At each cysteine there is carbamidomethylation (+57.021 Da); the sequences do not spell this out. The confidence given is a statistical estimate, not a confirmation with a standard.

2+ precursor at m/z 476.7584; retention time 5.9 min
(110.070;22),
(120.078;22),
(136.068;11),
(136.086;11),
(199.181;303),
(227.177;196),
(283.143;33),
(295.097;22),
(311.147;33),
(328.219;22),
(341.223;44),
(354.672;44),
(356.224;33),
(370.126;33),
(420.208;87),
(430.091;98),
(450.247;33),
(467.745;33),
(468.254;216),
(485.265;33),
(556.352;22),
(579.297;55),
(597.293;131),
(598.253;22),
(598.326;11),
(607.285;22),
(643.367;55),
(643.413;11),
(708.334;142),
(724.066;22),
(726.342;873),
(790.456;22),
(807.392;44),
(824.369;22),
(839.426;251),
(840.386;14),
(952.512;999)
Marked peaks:
952.51  precursor
726.34  y6
199.18  a2
839.43  y7
468.25  y4
227.18  b2
708.33  y6-H2O
597.29  y5
579.30  y5-H2O
354.67  y6-H2O²⁺
356.22  b3
450.25  y4-H2O
467.75  precursor-H2O²⁺
485.27  b4
110.07  imm H
328.22  a3
Candidate: LLEEPSHK
Chance of being right: 98%
Alternative assignments: none
Elemental formula: C42H69N11O14 | Calculated monoisotopic mass: 951.5025 Da | Matched intensity: 84% | Bonds covered: 4 of 7 | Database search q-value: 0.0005

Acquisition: Recorded for this sample: organism: Schwanniomyces etchellsii; strain: CECT 11406; material: yeast cells. Proteins were proteolysed with trypsin. Instrument: TripleTOF 6600+.